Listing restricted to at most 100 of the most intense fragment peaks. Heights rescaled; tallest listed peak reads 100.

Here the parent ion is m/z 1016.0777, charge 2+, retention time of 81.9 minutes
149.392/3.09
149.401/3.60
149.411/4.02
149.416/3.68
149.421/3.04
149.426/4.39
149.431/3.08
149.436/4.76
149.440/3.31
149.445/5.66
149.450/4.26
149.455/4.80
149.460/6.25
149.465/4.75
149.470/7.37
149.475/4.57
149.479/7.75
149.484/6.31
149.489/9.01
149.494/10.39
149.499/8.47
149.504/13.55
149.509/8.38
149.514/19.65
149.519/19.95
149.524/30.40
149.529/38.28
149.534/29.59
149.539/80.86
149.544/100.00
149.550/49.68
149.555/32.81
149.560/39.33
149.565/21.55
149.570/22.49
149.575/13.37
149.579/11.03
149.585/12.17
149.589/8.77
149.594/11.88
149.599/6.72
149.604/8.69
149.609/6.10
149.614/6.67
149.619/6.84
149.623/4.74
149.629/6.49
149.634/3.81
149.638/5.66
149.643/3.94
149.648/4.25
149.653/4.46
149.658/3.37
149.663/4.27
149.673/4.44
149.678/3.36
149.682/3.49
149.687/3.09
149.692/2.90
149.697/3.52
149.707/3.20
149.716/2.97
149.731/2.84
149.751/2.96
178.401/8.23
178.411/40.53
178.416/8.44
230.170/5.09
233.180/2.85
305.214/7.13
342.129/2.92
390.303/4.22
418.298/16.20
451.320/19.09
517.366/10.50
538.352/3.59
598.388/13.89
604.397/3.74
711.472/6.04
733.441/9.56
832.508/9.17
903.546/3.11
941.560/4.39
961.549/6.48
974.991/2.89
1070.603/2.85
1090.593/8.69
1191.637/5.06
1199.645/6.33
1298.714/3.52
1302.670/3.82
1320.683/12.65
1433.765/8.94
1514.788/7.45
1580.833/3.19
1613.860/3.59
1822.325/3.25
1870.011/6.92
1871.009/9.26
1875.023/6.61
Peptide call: (tmtpro)-LVSEVEETEIFK(tmtpro)
Est. probability: 99%
Not ruled out: nothing close
Modifications: a TMTpro tag on the N-terminus and a TMTpro tag on K12
Elemental formula: C80[13C]14H153N15[15N]4O29
Error: -1.2 ppm
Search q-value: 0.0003
Protein: Exportin-1 (XPO1, O14980)
Position in protein: 356-367
Protein's organism: Homo sapiens
Precursor neutral mass: 2030.141 Da
Peak assignments: 451.32: y1, 418.30: b1, 598.39: y2, 1320.68: b9, 517.37: b2, 733.44: b4, 832.51: b5, 1433.77: b10, 1090.59: b7, 1514.79: y10, 305.21: intact tag, 961.55: b6, 1199.65: y7, 711.47: y3, 1191.64: b8, 941.56: y5, 390.30: a1, 1302.67: b9-H2O, 604.40: b3, 1613.86: y11, 1298.71: y8, 1580.83: b11, 1070.60: y6

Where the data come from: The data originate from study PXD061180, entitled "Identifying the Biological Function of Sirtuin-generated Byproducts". Taxon: Homo sapiens. Sample conditions: strain: HCT116; material: cell lysate; extract: soluble fraction after 48-58 °C heat gradient; multiplexed treatments: water control, O-acetyl-ADP-ribose, ADP-ribose, nicotinamide, NAD, AMP (1 mM each). The protease here was trypsin. Acquisition: HCD on Orbitrap Fusion Lumos.